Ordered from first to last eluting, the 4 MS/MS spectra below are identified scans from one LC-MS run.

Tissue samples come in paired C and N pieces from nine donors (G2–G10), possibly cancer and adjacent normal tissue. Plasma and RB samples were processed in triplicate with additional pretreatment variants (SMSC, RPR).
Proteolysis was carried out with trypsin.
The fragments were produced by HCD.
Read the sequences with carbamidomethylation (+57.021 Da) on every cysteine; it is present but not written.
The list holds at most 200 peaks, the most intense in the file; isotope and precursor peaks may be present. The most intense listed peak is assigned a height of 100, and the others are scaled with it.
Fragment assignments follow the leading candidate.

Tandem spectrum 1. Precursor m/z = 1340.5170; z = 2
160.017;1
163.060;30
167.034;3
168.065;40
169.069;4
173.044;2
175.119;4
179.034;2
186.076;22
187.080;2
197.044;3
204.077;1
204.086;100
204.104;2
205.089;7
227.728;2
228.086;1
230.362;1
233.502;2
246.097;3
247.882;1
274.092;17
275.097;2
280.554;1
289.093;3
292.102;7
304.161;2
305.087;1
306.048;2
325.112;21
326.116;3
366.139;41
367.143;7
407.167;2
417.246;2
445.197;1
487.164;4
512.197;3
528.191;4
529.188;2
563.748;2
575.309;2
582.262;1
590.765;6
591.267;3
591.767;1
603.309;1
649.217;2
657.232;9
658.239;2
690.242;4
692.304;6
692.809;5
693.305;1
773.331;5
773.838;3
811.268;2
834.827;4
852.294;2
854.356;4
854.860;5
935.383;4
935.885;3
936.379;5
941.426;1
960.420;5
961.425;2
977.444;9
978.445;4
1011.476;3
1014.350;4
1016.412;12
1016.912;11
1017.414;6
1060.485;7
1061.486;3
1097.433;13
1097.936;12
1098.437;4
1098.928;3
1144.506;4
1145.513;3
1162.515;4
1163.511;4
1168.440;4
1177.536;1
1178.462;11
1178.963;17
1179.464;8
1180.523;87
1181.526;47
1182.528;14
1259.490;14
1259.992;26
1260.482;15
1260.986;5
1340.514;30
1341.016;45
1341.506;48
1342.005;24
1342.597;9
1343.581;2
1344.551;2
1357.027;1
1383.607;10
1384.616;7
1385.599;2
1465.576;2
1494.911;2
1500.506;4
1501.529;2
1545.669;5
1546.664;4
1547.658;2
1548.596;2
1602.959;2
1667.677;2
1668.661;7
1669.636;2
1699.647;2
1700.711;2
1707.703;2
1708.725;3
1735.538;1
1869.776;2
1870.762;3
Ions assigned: 168.065: oxonium HexNAc-2H2O, 169.069: oxonium HexNAc-2H2O 13C, 175.119: y1, 186.076: oxonium HexNAc-H2O, 187.080: oxonium HexNAc-H2O 13C, 204.086: oxonium HexNAc, 205.089: oxonium HexNAc 13C, 289.093: b3, 304.161: y2, 366.139: oxonium HexHexNAc, 367.143: oxonium HexHexNAc 13C, 417.246: y3, 528.191: oxonium Hex2HexNAc, 575.309: y5, 590.765: Y1 2+, 591.267: Y1 2+ 13C, 591.767: Y1 2+ 13C2, 692.304: Y2 2+, 692.809: Y2 2+ 13C, 693.305: Y2 2+ 13C2, 773.331: Y3 2+, 773.838: Y3 2+ 13C, 854.356: Y4 2+, 854.860: Y4 2+ 13C, 935.383: Y5 2+, 935.885: Y5 2+ 13C, 936.379: Y5 2+ 13C2, 977.444: Y0, 978.445: Y0 13C, 1180.523: Y1, 1181.526: Y1 13C, 1182.528: Y1 13C2, 1340.514: precursor 2+, 1341.016: precursor 2+ 13C, 1383.607: Y2, 1384.616: Y2 13C, 1545.669: Y3, 1546.664: Y3 13C, 1547.658: Y3 13C2, 1707.703: Y4, 1869.776: Y5
Putative peptide: CGANGTIER plus an N-glycan near 1703 Da; its composition is open
ID confidence: 90%

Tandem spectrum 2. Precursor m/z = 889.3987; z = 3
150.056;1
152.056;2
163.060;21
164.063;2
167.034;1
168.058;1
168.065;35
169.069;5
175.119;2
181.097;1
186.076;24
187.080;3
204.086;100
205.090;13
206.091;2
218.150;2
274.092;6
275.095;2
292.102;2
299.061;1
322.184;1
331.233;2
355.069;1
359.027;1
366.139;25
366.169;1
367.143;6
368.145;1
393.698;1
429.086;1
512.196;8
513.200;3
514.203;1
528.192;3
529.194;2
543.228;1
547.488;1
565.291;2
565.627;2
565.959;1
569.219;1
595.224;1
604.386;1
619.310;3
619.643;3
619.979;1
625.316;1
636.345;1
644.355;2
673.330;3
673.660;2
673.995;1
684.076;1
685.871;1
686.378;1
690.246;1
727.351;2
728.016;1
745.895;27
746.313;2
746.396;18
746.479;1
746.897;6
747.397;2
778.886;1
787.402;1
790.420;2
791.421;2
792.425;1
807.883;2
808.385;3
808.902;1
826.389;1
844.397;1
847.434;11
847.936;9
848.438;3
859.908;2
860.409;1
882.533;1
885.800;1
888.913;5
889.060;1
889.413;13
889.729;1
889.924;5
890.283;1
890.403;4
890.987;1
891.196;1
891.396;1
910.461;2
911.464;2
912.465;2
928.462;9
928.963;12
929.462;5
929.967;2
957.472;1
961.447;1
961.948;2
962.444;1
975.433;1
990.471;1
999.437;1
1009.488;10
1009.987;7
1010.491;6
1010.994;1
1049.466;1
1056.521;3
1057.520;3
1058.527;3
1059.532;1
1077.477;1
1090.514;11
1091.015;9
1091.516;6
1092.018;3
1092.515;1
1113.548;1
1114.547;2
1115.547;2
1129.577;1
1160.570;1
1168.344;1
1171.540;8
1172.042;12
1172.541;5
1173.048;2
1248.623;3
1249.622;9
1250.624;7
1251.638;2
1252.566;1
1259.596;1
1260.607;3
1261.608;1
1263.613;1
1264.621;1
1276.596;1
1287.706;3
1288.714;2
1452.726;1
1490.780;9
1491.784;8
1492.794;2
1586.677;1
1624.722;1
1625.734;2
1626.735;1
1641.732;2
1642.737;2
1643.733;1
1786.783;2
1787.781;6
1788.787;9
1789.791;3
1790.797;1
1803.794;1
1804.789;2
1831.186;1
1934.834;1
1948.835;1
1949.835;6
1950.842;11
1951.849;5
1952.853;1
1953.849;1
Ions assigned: 168.065: oxonium HexNAc-2H2O, 169.069: oxonium HexNAc-2H2O 13C, 186.076: oxonium HexNAc-H2O, 187.080: oxonium HexNAc-H2O 13C, 204.086: oxonium HexNAc, 205.090: oxonium HexNAc 13C, 206.091: oxonium HexNAc 13C2, 218.150: y2, 331.233: y3, 366.139: oxonium HexHexNAc, 367.143: oxonium HexHexNAc 13C, 368.145: oxonium HexHexNAc 13C2, 528.192: oxonium Hex2HexNAc, 529.194: oxonium Hex2HexNAc 13C, 565.291: Y2 3+, 565.627: Y2 3+ 13C, 565.959: Y2 3+ 13C2, 619.310: Y3 3+, 619.643: Y3 3+ 13C, 619.979: Y3 3+ 13C2, 644.355: Y0 2+, 673.330: Y4 3+, 673.660: Y4 3+ 13C, 673.995: Y4 3+ 13C2, 727.351: Y5 3+, 745.895: Y1 2+, 746.396: Y1 2+ 13C, 746.897: Y1 2+ 13C2, 747.397: Y1 2+ 13C3, 847.434: Y2 2+, 847.936: Y2 2+ 13C, 848.438: Y2 2+ 13C2, 928.462: Y3 2+, 928.963: Y3 2+ 13C, 929.462: Y3 2+ 13C2, 929.967: Y3 2+ 13C3, 957.472: b8, 1009.488: Y4 2+, 1009.987: Y4 2+ 13C, 1010.491: Y4 2+ 13C2, 1010.994: Y4 2+ 13C3, 1090.514: Y5 2+, 1091.015: Y5 2+ 13C, 1091.516: Y5 2+ 13C2, 1092.018: Y5 2+ 13C3, 1287.706: Y0, 1288.714: Y0 13C, 1490.780: Y1, 1491.784: Y1 13C, 1492.794: Y1 13C2
Putative peptide: YQNHSTIIIAK, glycosylated (about 1378 Da of glycan, composition uncertain)
ID confidence: 90%

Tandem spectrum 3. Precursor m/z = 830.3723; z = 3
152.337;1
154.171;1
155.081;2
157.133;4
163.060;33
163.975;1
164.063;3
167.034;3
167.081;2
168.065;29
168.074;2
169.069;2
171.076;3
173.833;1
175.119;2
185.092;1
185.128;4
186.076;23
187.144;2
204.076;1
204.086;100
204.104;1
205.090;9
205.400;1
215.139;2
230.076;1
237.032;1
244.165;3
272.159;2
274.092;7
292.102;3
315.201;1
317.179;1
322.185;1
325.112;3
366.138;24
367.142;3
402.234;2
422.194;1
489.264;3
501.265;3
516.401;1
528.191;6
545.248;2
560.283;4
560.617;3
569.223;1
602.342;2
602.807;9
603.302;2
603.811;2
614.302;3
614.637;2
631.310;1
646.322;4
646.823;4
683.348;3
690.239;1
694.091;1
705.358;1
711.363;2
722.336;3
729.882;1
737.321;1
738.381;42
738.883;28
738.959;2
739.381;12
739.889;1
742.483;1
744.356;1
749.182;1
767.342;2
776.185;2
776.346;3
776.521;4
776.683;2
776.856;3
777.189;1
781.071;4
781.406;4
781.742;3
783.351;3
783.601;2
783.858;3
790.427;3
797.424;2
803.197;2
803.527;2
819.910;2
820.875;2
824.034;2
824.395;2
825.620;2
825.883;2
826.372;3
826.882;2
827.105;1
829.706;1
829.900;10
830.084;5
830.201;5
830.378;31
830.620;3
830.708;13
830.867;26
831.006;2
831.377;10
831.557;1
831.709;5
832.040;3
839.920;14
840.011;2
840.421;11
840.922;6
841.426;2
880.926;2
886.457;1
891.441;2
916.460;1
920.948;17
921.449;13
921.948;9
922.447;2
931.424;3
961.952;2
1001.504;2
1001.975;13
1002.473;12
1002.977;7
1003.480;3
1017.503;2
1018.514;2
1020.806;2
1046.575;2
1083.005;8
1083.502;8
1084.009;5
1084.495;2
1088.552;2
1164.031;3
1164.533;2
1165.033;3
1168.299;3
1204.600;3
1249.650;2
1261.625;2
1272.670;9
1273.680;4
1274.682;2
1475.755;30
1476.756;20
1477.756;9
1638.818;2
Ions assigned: 157.133: a2, 167.081: int(SP-H2O), 168.065: oxonium HexNAc-2H2O, 169.069: oxonium HexNAc-2H2O 13C, 185.092: int(SP), 185.128: b2, 186.076: oxonium HexNAc-H2O, 187.144: int(TI-CO), 204.086: oxonium HexNAc, 205.090: oxonium HexNAc 13C, 215.139: int(TI), 244.165: y2, 272.159: b3, 315.201: y3, 366.138: oxonium HexHexNAc, 367.142: oxonium HexHexNAc 13C, 402.234: y4, 489.264: y5, 501.265: y10 2+, 528.191: oxonium Hex2HexNAc, 560.283: Y2 3+, 560.617: Y2 3+ 13C, 602.342: y6, 614.302: Y3 3+, 614.637: Y3 3+ 13C, 722.336: Y5 3+, 738.381: Y1 2+, 738.883: Y1 2+ 13C, 739.381: Y1 2+ 13C2, 739.889: Y1 2+ 13C3, 790.427: y8, 839.920: Y2 2+, 840.421: Y2 2+ 13C, 840.922: Y2 2+ 13C2, 841.426: Y2 2+ 13C3, 886.457: y9-H2O, 920.948: Y3 2+, 921.449: Y3 2+ 13C, 921.948: Y3 2+ 13C2, 922.447: Y3 2+ 13C3, 1001.975: Y4 2+, 1002.473: Y4 2+ 13C, 1002.977: Y4 2+ 13C2, 1003.480: Y4 2+ 13C3, 1083.005: Y5 2+, 1083.502: Y5 2+ 13C, 1084.009: Y5 2+ 13C2, 1088.552: y11, 1272.670: Y0, 1273.680: Y0 13C, 1274.682: Y0 13C2, 1475.755: Y1, 1476.756: Y1 13C, 1477.756: Y1 13C2
Putative peptide: ALSPNSTISSAPK, glycosylated (about 1216 Da of glycan, composition uncertain)
ID confidence: 90%

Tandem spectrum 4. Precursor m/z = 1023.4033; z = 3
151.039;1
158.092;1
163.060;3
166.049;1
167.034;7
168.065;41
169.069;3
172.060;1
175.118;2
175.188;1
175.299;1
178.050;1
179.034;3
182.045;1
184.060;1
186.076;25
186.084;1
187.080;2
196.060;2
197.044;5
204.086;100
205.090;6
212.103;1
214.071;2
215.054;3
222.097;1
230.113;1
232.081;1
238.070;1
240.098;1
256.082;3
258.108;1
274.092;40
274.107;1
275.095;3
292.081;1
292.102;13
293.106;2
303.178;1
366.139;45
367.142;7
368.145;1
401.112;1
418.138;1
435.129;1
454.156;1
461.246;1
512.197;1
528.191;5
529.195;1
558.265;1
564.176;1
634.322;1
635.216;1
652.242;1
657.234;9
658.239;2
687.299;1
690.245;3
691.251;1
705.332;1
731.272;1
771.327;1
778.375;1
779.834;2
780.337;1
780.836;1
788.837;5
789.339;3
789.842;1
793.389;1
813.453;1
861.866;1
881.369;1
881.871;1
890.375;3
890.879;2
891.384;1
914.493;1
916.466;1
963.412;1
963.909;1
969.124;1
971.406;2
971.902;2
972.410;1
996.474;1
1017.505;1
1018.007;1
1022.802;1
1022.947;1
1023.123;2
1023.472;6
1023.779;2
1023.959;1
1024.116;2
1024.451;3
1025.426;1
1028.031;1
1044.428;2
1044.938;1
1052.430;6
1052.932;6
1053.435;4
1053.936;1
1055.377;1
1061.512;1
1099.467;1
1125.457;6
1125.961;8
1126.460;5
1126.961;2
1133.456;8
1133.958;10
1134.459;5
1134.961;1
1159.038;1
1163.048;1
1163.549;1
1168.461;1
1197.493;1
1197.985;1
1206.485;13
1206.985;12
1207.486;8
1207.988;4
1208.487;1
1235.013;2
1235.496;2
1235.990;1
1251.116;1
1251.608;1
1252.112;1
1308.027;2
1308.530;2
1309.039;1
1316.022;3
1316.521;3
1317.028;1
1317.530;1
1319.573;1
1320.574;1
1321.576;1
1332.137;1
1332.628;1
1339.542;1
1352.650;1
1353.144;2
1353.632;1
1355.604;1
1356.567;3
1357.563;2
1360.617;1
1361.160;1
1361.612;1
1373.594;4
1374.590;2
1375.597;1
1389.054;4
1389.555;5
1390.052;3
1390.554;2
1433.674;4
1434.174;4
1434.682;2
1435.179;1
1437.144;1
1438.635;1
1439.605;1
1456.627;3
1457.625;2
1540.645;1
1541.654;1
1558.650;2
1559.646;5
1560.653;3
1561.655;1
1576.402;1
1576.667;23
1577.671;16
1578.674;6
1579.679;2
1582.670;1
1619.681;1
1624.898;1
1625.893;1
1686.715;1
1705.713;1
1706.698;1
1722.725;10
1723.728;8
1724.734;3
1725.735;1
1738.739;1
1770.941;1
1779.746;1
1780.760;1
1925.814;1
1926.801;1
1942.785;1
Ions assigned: 168.065: oxonium HexNAc-2H2O, 169.069: oxonium HexNAc-2H2O 13C, 175.118: y1, 186.076: oxonium HexNAc-H2O, 187.080: oxonium HexNAc-H2O 13C, 204.086: oxonium HexNAc, 205.090: oxonium HexNAc 13C, 212.103: int(TQ-H2O), 230.113: int(TQ), 274.092: oxonium NeuAc-H2O, 275.095: oxonium NeuAc-H2O 13C, 292.102: oxonium NeuAc, 293.106: oxonium NeuAc 13C, 366.139: oxonium HexHexNAc, 367.142: oxonium HexHexNAc 13C, 368.145: oxonium HexHexNAc 13C2, 401.112: b3-NH3, 461.246: y4, 528.191: oxonium Hex2HexNAc, 529.195: oxonium Hex2HexNAc 13C, 657.234: oxonium HexHexNAcNeuAc, 658.239: oxonium HexHexNAcNeuAc 13C, 687.299: Y0 2+, 788.837: Y1 2+, 789.339: Y1 2+ 13C, 789.842: Y1 2+ 13C2, 890.375: Y2 2+, 890.879: Y2 2+ 13C, 891.384: Y2 2+ 13C2, 963.412: Y2+Fuc 2+, 963.909: Y2+Fuc 2+ 13C, 971.406: Y3 2+, 971.902: Y3 2+ 13C, 972.410: Y3 2+ 13C2, 1052.430: Y4 2+, 1052.932: Y4 2+ 13C, 1053.435: Y4 2+ 13C2, 1053.936: Y4 2+ 13C3, 1133.456: Y5 2+, 1133.958: Y5 2+ 13C, 1134.459: Y5 2+ 13C2, 1134.961: Y5 2+ 13C3, 1373.594: Y0, 1374.590: Y0 13C, 1375.597: Y0 13C2, 1576.667: Y1, 1577.671: Y1 13C, 1578.674: Y1 13C2, 1579.679: Y1 13C3, 1722.725: Y1+Fuc, 1723.728: Y1+Fuc 13C, 1724.734: Y1+Fuc 13C2, 1725.735: Y1+Fuc 13C3, 1779.746: Y2, 1780.760: Y2 13C, 1925.814: Y2+Fuc, 1926.801: Y2+Fuc 13C
Putative peptide: QECYAFN[Glycan:HexNAc3Hex4Fuc1NeuAc1]GTQR
ID confidence: 90%
Error: +0.8 ppm | Bonds covered: 2 of 10